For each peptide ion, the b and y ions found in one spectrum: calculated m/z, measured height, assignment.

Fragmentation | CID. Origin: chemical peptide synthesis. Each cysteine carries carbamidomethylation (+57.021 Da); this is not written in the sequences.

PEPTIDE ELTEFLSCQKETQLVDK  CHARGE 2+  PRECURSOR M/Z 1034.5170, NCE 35
361.208;11.8 "y3"
473.224;8.8 "b4"
474.292;14.7 "y4"
480.772;2.9 "y8^2+"
602.351;26.5 "y5"
618.800;2.9 "b10^2+"
620.293;8.8 "b5"
668.332;5.9 "y11^2+"
683.321;2.9 "b11^2+"
703.398;32.3 "y6"
724.874;8.8 "y12^2+"
733.377;14.7 "b6"
733.845;11.8 "b12^2+"
797.875;8.8 "b13^2+"
798.409;35.3 "y13^2+"
820.409;8.8 "b7"
832.441;35.3 "y7"
854.417;20.6 "b14^2+"
862.930;17.7 "y14^2+"
903.951;26.5 "b15^2+"
913.454;44.1 "y15^2+"
960.536;32.3 "y8"
961.464;20.6 "b16^2+"
969.996;100.0 "y16^2+"
980.439;58.8 "b8"
1088.595;17.7 "y9"
1108.498;11.8 "b9"
1236.593;14.7 "b10"
1248.625;35.3 "y10"
1335.657;94.1 "y11"
1365.635;23.5 "b11"
1448.741;47.1 "y12"
1466.683;17.7 "b12"
1594.742;20.6 "b13"
1595.810;20.6 "y13"
1707.826;11.8 "b14"
1724.852;5.9 "y14"
1806.894;26.5 "b15"
1921.921;14.7 "b16"

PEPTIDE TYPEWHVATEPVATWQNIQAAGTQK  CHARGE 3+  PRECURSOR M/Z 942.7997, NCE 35
288.161;1.0 "y6^2+"
352.190;2.0 "y7^2+"
376.219;11.0 "y3"
433.241;44.0 "y4"
504.278;32.0 "y5"
529.783;4.0 "y10^2+"
543.256;4.0 "b9^2+"
575.315;53.0 "y6"
622.823;9.0 "y11^2+"
656.304;3.0 "b11^2+"
673.347;13.0 "y12^2+"
677.293;5.0 "b5"
703.373;63.0 "y7"
705.838;15.0 "b12^2+"
708.865;14.0 "y13^2+"
741.357;17.0 "b13^2+"
758.399;1.0 "y14^2+"
791.880;23.0 "b14^2+"
806.926;69.0 "y15^2+"
814.352;7.0 "b6"
816.457;33.0 "y8"
871.447;17.0 "y16^2+"
884.920;12.0 "b15^2+"
913.420;26.0 "b7"
921.971;22.0 "y17^2+"
930.500;96.0 "y9"
948.949;2.0 "b16^2+"
957.489;2.0 "y18^2+"
984.457;17.0 "b8"
1005.971;23.0 "b17^2+"
1007.024;15.0 "y19^2+"
1058.559;79.0 "y10"
1062.513;73.0 "b18^2+"
1075.553;5.0 "y20^2+"
1085.505;13.0 "b9"
1126.542;51.0 "b19^2+"
1162.061;41.0 "b20^2+"
1168.593;7.0 "y21^2+"
1197.579;100.0 "b21^2+"
1214.548;57.0 "b10"
1226.090;10.0 "b22^2+"
1233.114;2.0 "y22^2+"
1244.638;31.0 "y11"
1276.614;19.0 "b23^2+"
1281.640;38.0 "y23^2+"
1311.600;1.0 "b11"
1340.643;18.0 "b24^2+"
1345.686;20.0 "y12"
1363.172;4.0 "y24^2+"
1410.669;17.0 "b12"
1416.723;9.0 "y13"
1481.706;19.0 "b13"
1515.791;1.0 "y14"
1582.754;11.0 "b14"
1612.844;3.0 "y15"
1768.833;2.0 "b15"

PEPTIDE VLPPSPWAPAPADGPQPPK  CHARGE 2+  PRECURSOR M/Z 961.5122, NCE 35
341.218;2.0 "y3"
623.351;3.0 "y6"
848.466;3.0 "b8"
855.436;100.0 "y17^2+"
1016.556;1.0 "b10"
1074.558;3.0 "y11"
1299.673;1.0 "b13"
1428.727;2.0 "y14"
1581.806;2.0 "b16"

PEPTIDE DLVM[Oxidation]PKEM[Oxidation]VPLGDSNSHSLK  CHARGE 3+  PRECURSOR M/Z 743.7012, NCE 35
229.118;6.5 "b2"
328.187;10.9 "b3"
347.229;4.3 "y3"
386.701;4.3 "y7^2+"
444.215;2.2 "y8^2+"
472.725;8.7 "y9^2+"
475.222;15.2 "b4"
484.288;2.2 "y4"
488.728;13.0 "b8^2+"
529.267;8.7 "y10^2+"
538.262;10.9 "b9^2+"
571.320;6.5 "y5"
572.275;6.5 "b5"
577.794;100.0 "y11^2+"
586.788;10.9 "b10^2+"
627.328;6.5 "y12^2+"
643.330;6.5 "b11^2+"
671.841;6.5 "b12^2+"
685.363;8.7 "y6"
700.370;15.2 "b6"
729.354;6.5 "b13^2+"
765.367;2.2 "y14^2+"
772.395;17.4 "y7"
829.412;8.7 "b7"
877.941;84.8 "y16^2+"
887.422;19.6 "y8"
941.937;13.0 "b17^2+"
944.443;71.7 "y9"
951.458;52.2 "y17^2+"
976.448;17.4 "b8"
985.453;8.7 "b18^2+"
1000.993;17.4 "y18^2+"
1041.995;6.5 "b19^2+"
1057.527;21.7 "y10"
1075.516;63.0 "b9"
1154.580;56.5 "y11"
1285.653;2.2 "b11"

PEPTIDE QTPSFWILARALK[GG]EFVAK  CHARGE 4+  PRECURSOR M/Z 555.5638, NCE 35
416.247;1.0 "y10^3+"
453.942;16.0 "y11^3+"
464.287;1.0 "y4"
491.636;13.0 "y12^3+"
542.975;4.0 "b13^3+"
561.267;1.0 "b5"
588.348;4.0 "y9^2+"
593.329;2.0 "y5"
602.686;1.0 "y14^3+"
623.867;43.0 "y10^2+"
631.696;2.0 "y15^3+"
664.047;26.0 "y16^3+"
680.409;100.0 "y11^2+"
736.951;14.0 "y12^2+"
747.346;8.0 "b6"
860.430;3.0 "b7"

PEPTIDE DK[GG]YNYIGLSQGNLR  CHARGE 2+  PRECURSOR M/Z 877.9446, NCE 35
288.203;2.0 "y2"
358.172;5.0 "b2"
402.246;2.0 "y3"
459.267;11.0 "y4"
521.235;12.0 "b3"
587.326;12.0 "y5"
617.831;6.0 "y11^2+"
635.278;7.0 "b4"
674.358;64.0 "y6"
699.362;1.0 "y12^2+"
787.442;15.0 "y7"
790.889;1.0 "b13^2+"
798.342;19.0 "b5"
820.431;26.0 "y13^2+"
844.464;100.0 "y8"
911.426;39.0 "b6"
957.548;43.0 "y9"
968.447;7.0 "b7"
1081.531;30.0 "b8"
1120.611;20.0 "y10"
1168.563;8.0 "b9"
1234.654;22.0 "y11"
1296.622;7.0 "b10"
1353.643;2.0 "b11"
1397.717;23.0 "y12"
1467.686;1.0 "b12"
1580.770;4.0 "b13"

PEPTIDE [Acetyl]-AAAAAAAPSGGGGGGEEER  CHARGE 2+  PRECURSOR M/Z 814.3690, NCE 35
256.129;7.0 "b3"
327.166;17.0 "b4"
398.203;31.0 "b5"
433.204;2.0 "y3"
469.241;46.0 "b6"
540.278;38.0 "b7"
619.268;2.0 "y5"
651.289;2.0 "y15^2+"
676.290;2.0 "y6"
722.327;2.0 "y17^2+"
724.362;1.0 "b9"
733.311;4.0 "y7"
790.333;5.0 "y8"
838.405;1.0 "b11"
847.354;4.0 "y9"
895.427;2.0 "b12"
904.375;8.0 "y10"
952.448;2.0 "b13"
991.408;2.0 "y11"
1009.470;1.0 "b14"
1088.460;100.0 "y12"
1159.497;20.0 "y13"
1195.534;2.0 "b16"
1230.535;5.0 "y14"
1301.572;2.0 "y15"
1324.576;1.0 "b17"
1453.619;1.0 "b18"

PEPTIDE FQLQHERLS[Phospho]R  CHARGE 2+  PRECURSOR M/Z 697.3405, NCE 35
276.134;48.0 "b2"
342.117;30.0 "y2"
370.676;14.0 "y5^2+"
389.218;36.0 "b3"
392.193;9.0 "b6^2+"
439.206;18.0 "y6^2+"
455.201;6.0 "y3"
470.243;83.0 "b7^2+"
503.235;10.0 "y7^2+"
517.277;33.0 "b4"
526.785;18.0 "b8^2+"
559.777;73.0 "y8^2+"
610.285;11.0 "b9^2+"
611.302;52.0 "y4"
623.806;30.0 "y9^2+"
654.336;100.0 "b5"
740.345;22.0 "y5"
783.378;89.0 "b6"
877.404;56.0 "y6"
939.480;15.0 "b7"
1005.463;23.0 "y7"
1052.564;90.0 "b8"
1118.547;10.0 "y8"
1219.562;7.0 "b9"
1246.605;1.0 "y9"

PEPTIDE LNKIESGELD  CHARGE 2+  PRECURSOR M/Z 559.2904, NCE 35
228.134;16.0 "b2"
247.129;33.0 "y2"
299.682;2.0 "b5^2+"
343.198;3.0 "b6^2+"
356.229;29.0 "b3"
371.708;2.0 "b7^2+"
376.171;3.0 "y3"
433.193;12.0 "y4"
436.230;18.0 "b8^2+"
445.727;5.0 "y8^2+"
469.313;34.0 "b4"
492.772;70.0 "b9^2+"
502.748;14.0 "y9^2+"
520.225;71.0 "y5"
598.356;89.0 "b5"
649.268;29.0 "y6"
685.388;27.0 "b6"
742.409;13.0 "b7"
762.352;37.0 "y7"
871.452;100.0 "b8"
890.447;58.0 "y8"
984.536;13.0 "b9"
1004.490;12.0 "y9"

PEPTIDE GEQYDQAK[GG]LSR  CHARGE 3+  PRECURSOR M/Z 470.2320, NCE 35
175.119;2.0 "y1"
187.071;17.0 "b2"
188.121;1.0 "y3^2+"
262.151;9.0 "y2"
309.190;17.0 "y4^2+"
315.130;7.0 "b3"
344.709;14.0 "y5^2+"
375.235;24.0 "y3"
408.738;20.0 "y6^2+"
478.193;3.0 "b4"
517.731;8.0 "b8^2+"
547.783;42.0 "y8^2+"
593.220;3.0 "b5"
611.812;100.0 "y9^2+"
617.373;5.0 "y4"
688.410;3.0 "y5"
721.279;3.0 "b6"
792.316;3.0 "b7"

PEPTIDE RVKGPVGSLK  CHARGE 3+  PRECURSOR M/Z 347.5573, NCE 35
128.592;69.9 "b2^2+"
130.602;2.1 "y2^2+"
147.113;44.1 "y1"
192.640;3.2 "b3^2+"
202.629;2.1 "y4^2+"
221.150;5.4 "b4^2+"
252.163;2.1 "y5^2+"
256.177;21.5 "b2"
260.197;5.4 "y2"
269.677;19.4 "b5^2+"
300.689;47.3 "y6^2+"
319.211;35.5 "b6^2+"
329.200;100.0 "y7^2+"
347.229;2.1 "y3"
384.272;65.6 "b3"
391.238;12.9 "b8^2+"
393.248;2.1 "y8^2+"
404.250;63.4 "y4"
441.293;21.5 "b4"
442.782;8.6 "y9^2+"
447.780;67.7 "b9^2+"
503.319;29.0 "y5"
600.372;4.3 "y6"
637.414;3.2 "b6"
657.393;7.5 "y7"
694.436;1.1 "b7"
785.488;1.1 "y8"

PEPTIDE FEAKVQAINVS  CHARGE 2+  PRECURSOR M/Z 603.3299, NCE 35
205.118;2.0 "y2"
277.118;3.0 "b2"
319.161;7.0 "y3"
348.155;1.0 "b3"
429.756;1.0 "y8^2+"
432.245;2.0 "y4"
444.253;1.0 "b8^2+"
476.250;5.0 "b4"
501.274;27.0 "b9^2+"
503.282;4.0 "y5"
550.809;100.0 "b10^2+"
575.319;27.0 "b5"
631.341;2.0 "y6"
703.377;12.0 "b6"
730.409;2.0 "y7"
774.414;6.0 "b7"
858.504;2.0 "y8"
887.499;33.0 "b8"
929.541;6.0 "y9"
1001.541;9.0 "b9"

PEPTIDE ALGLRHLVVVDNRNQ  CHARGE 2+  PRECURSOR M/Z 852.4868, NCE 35
480.311;1.0 "b9^2+"
511.335;6.0 "b5"
531.263;71.0 "y4"
597.323;1.0 "y10^2+"
646.290;4.0 "y5"
648.394;2.0 "b6"
722.431;14.0 "b13^2+"
731.916;2.0 "y12^2+"
745.359;5.0 "y6"
760.426;4.0 "y13^2+"
761.478;5.0 "b7"
779.452;19.0 "b14^2+"
816.968;1.0 "y14^2+"
844.427;10.0 "y7"
860.547;4.0 "b8"
943.496;5.0 "y8"
959.615;6.0 "b9"
1056.580;4.0 "y9"
1058.683;7.0 "b10"
1173.710;100.0 "b11"
1193.639;11.0 "y10"